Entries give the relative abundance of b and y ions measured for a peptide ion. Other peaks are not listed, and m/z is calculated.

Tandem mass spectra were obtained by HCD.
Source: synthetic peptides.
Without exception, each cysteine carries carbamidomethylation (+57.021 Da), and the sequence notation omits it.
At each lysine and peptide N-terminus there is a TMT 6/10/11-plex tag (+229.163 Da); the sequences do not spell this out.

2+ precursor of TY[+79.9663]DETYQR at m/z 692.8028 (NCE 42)
175.119 | 1000 <y1>
303.178 | 160 <y2>
331.218 | 240 <b1>
466.241 | 150 <y3>
567.289 | 310 <y4>
574.248 | 90 <b2>
689.274 | 550 <b3>
696.331 | 470 <y5>
811.358 | 70 <y6>
818.317 | 310 <b4>
919.365 | 170 <b5>

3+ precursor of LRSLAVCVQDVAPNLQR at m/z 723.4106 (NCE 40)
175.119 | 550 <y1>
250.181 | 80 <b2++>
293.697 | 80 <b3++>
303.178 | 100 <y2>
314.182 | 110 <y5++>
343.254 | 100 <b1>
350.239 | 80 <b4++>
385.758 | 290 <b5++>
399.235 | 80 <y7++>
416.262 | 110 <y3>
435.292 | 280 <b6++>
499.355 | 50 <b2>
515.307 | 800 <b7++>
530.305 | 140 <y4>
564.842 | 210 <b8++>
586.387 | 20 <b3>
627.357 | 830 <y5>
628.871 | 210 <b9++>
686.384 | 1000 <b10++>
698.394 | 670 <y6>
735.919 | 80 <b11++>
770.509 | 320 <b5>
797.463 | 770 <y7>
869.577 | 270 <b6>
912.490 | 540 <y8>
913.489 | 280 <y16++>
997.556 | 40 <b16++>
1029.608 | 160 <b7>
1040.548 | 390 <y9>
1128.676 | 80 <b8>
1139.617 | 150 <y10>
1256.735 | 20 <b9>
1299.647 | 70 <y11>
1371.762 | 160 <b10>
1398.716 | 20 <y12>
1469.753 | 20 <y13>

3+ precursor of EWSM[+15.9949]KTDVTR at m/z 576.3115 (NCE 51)
175.119 | 1000 <y1>
276.167 | 150 <y2>
359.213 | 760 <b1>
375.235 | 860 <y3>
474.787 | 40 <y6++>
490.262 | 310 <y4>
545.292 | 270 <b2>
591.310 | 100 <y5>
632.324 | 250 <b3>
726.384 | 30 <b8++>
1352.692 | 20 <b7>

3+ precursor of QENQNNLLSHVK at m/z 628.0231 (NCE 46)
306.705 | 90 <y3++>
350.221 | 20 <y4++>
358.229 | 570 <b1>
376.276 | 1000 <y1>
475.344 | 790 <y2>
487.271 | 530 <b2>
601.314 | 570 <b3>
612.403 | 170 <y3>
699.435 | 220 <y4>
729.373 | 400 <b4>
812.519 | 50 <y5>
843.416 | 310 <b5>
957.459 | 320 <b6>
1070.543 | 30 <b7>

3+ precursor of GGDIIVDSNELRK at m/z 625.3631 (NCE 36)
287.192 | 30 <b1>
323.234 | 230 <y3++>
344.213 | 20 <b2>
376.276 | 160 <y1>
387.755 | 20 <y4++>
444.777 | 10 <y5++>
459.240 | 340 <b3>
488.293 | 1000 <y6++>
545.806 | 30 <y7++>
572.324 | 290 <b4>
595.341 | 40 <y8++>
645.461 | 20 <y3>
651.883 | 60 <y9++>
685.408 | 300 <b5>
708.425 | 230 <y10++>
749.907 | 40 <b12++>
765.938 | 20 <y11++>
784.477 | 100 <b6>
794.449 | 40 <y12++>
888.546 | 10 <y5>
899.504 | 430 <b7>
975.578 | 50 <y6>
986.536 | 30 <b8>
1090.605 | 60 <y7>
1100.578 | 30 <b9>
1189.674 | 80 <y8>
1229.621 | 60 <b10>
1302.758 | 40 <y9>